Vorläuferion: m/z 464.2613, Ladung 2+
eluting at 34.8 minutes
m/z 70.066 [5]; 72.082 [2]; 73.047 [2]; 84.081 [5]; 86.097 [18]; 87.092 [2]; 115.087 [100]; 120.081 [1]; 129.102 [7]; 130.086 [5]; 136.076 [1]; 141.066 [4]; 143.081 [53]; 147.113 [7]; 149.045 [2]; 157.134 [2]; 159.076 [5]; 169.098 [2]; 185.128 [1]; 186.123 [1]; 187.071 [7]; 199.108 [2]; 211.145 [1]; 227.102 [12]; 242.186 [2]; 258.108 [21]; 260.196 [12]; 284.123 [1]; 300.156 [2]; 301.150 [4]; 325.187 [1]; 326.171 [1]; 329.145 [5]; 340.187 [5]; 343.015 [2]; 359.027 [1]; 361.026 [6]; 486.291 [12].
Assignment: AADAIPEIK
How sure: 99%
Modified residues: none
Chemical formula: C41H70N10O14
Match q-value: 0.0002
Organism: Priestia megaterium
Neutral mass: 926.508 Da
Assignments: 147.113 = y1, 260.196 = y2, 486.291 = y4, 143.081 = b2, 258.108 = b3, 329.145 = b4, 129.102 = y1-H2O, 130.086 = y1-NH3, 242.186 = y2-H2O, 115.087 = a2, 301.150 = a4, 157.134 = internal AI-CO, 159.076 = internal AD-CO, 185.128 = internal AI, 187.071 = internal AD, 199.108 = internal PE-CO, 211.145 = internal IP, 227.102 = internal PE, 300.156 = internal DAI, 340.187 = internal IPE, 70.066 = P immonium, 84.081 = K-NH3 immonium, 86.097 = L/I immonium

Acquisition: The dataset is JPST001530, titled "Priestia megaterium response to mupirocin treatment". The sample material stems from Priestia megaterium NBRC 15308 = ATCC 14581. Experimental condition: strain: NBRC 15308 (ATCC 14581). The enzyme used for digestion was trypsin. MS instrument: Q Exactive.